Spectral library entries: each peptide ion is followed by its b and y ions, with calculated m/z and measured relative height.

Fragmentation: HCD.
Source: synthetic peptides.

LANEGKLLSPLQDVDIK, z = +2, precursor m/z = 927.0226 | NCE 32
147.113 12 y1
185.128 13 b2
260.197 20 y2
375.224 10 y3
474.292 10 y4
589.319 16 y5
613.330 27 b6
717.378 12 y6
726.414 19 b7
830.462 4 y7
839.499 13 b8
926.531 10 b9
927.515 100 y8
1014.547 65 y9
1127.631 41 y10
1240.715 35 y11

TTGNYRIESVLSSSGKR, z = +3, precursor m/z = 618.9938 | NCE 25
175.119 5 y1
203.103 24 b2
267.653 2 y5²⁺
311.169 15 y6²⁺
360.235 6 y3
367.711 23 y7²⁺
417.246 4 y8²⁺
447.267 10 y4
460.762 2 y9²⁺
468.233 4 b8²⁺
511.749 13 b9²⁺
534.299 22 y5
561.283 13 b10²⁺
617.825 6 b11²⁺
621.331 84 y6
659.875 3 y12²⁺
661.341 3 b12²⁺
734.416 37 y7
741.407 8 y13²⁺
798.429 9 y14²⁺
806.416 2 b7
826.939 100 y15²⁺
833.484 5 y8
877.463 13 y16²⁺
920.516 6 y9
935.458 5 b8
1022.490 12 b9
1121.559 23 b10
1234.643 3 b11

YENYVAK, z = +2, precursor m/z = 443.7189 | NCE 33
147.113 76 y1
218.150 98 y2
293.113 39 b2
317.218 60 y3
407.156 83 b3
480.282 31 y4
570.219 7 b4
594.325 88 y5
723.367 100 y6

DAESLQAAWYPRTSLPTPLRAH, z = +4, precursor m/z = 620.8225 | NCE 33
156.077 16 y1
187.071 87 b2
227.114 3 y2
297.180 49 y5²⁺
316.114 40 b3
347.703 3 y6²⁺
383.215 5 y3
396.230 29 y7²⁺
403.146 19 b4
496.299 7 y4
516.230 4 b5
565.642 3 y14³⁺
589.321 2 y15³⁺
593.352 100 y5
613.000 2 y16³⁺
624.862 1 y11²⁺
673.389 54 y12²⁺
694.399 13 y6
715.326 3 b7
754.920 49 y13²⁺
786.363 2 b8
791.452 38 y7
847.960 55 y14²⁺
883.478 52 y15²⁺
918.997 56 y16²⁺
983.026 18 y17²⁺

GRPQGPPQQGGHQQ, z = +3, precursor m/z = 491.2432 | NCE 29
147.076 3 y1
214.130 17 b2
248.635 12 b5²⁺
275.135 4 y2
297.161 42 b6²⁺
311.183 1 b3
327.651 3 y6²⁺
345.688 39 b7²⁺
409.717 31 b8²⁺
412.194 6 y3
439.241 19 b4
440.207 3 y8²⁺
469.215 5 y4
473.746 10 b9²⁺
488.733 11 y9²⁺
496.263 100 b5
502.257 2 b10²⁺
517.244 4 y10²⁺
526.237 46 y5
593.315 14 b6
599.297 2 b12²⁺
629.800 8 y12²⁺
654.295 24 y6
663.327 2 b13²⁺
782.354 7 y7
818.427 15 b8
879.407 35 y8
1033.481 2 y10

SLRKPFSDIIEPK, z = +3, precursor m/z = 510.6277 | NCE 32
147.113 16 y1
201.123 8 b2
244.166 100 y2
291.690 3 b5²⁺
357.224 7 b3
365.224 7 b6²⁺
373.208 4 y3
408.740 7 b7²⁺
466.253 53 b8²⁺
485.319 14 b4
486.292 11 y4
522.795 44 b9²⁺
579.338 15 b10²⁺
582.372 1 b5
599.376 8 y5
643.859 19 b11²⁺
665.380 2 y11²⁺
692.385 1 b12²⁺
714.403 7 y6
729.441 5 b6
801.435 12 y7
816.473 2 b7
931.500 10 b8
948.504 3 y8
1044.584 6 b9
1157.668 1 b10

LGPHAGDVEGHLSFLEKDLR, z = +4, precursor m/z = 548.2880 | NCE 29
171.113 30 b2
175.119 20 y1
266.166 11 y4²⁺
268.166 9 b3
288.203 100 y2
330.687 4 y5²⁺
387.229 11 y6²⁺
403.230 30 y3
405.224 8 b4
419.903 25 y10³⁺
438.910 41 y11³⁺
467.225 7 b10²⁺
473.233 4 b14³⁺
476.262 14 b5
481.925 9 y12³⁺
504.280 22 y8²⁺
514.947 38 y13³⁺
531.325 27 y4
533.283 11 b6
535.754 15 b11²⁺
553.290 6 y14³⁺
560.822 33 y9²⁺
572.297 20 y15³⁺
592.296 16 b12²⁺
595.976 26 y16³⁺
596.641 12 b17³⁺
629.351 21 y10²⁺
634.983 44 b18³⁺
635.812 17 b13²⁺
641.662 29 y17³⁺
648.310 38 b7
657.862 43 y11²⁺
660.367 37 y5
674.013 30 y18³⁺
693.020 24 y19³⁺
709.347 22 b14²⁺
722.383 33 y12²⁺
747.378 23 b8
765.889 20 b15²⁺
830.410 11 b16²⁺
876.421 18 b9
893.460 10 y16²⁺
933.442 16 b10
1007.552 10 y8